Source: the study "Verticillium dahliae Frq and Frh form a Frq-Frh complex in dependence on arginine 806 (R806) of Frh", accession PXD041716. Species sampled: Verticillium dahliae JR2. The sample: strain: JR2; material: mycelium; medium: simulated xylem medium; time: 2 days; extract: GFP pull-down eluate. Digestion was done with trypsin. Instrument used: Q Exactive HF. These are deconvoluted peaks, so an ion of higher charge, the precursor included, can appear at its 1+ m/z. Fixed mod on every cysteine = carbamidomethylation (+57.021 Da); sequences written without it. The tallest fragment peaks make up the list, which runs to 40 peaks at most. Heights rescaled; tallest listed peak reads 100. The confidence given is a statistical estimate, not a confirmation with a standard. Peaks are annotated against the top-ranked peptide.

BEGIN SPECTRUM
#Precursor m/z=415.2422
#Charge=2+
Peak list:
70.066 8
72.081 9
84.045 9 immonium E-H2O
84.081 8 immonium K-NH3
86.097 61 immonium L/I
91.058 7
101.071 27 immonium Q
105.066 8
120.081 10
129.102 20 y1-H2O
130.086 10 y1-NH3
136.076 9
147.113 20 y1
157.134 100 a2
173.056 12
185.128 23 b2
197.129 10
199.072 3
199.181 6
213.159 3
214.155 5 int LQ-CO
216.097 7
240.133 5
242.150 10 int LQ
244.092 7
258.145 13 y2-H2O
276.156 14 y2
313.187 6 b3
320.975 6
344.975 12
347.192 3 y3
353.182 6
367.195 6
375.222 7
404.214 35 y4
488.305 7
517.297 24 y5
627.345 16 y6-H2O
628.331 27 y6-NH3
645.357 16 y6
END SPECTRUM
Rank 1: ALQIGAEK
Probability: 0.99
Not ruled out: n/a
Modifications: none | Chemical formula: C36H64N10O12 | Precursor mass error: -0.8 ppm | Backbone bonds with an ion: 6 of 7 | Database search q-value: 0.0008 | Source protein: Argininosuccinate synthase (BJF96_g8571, A0A2J8D106) | Residues: 52-59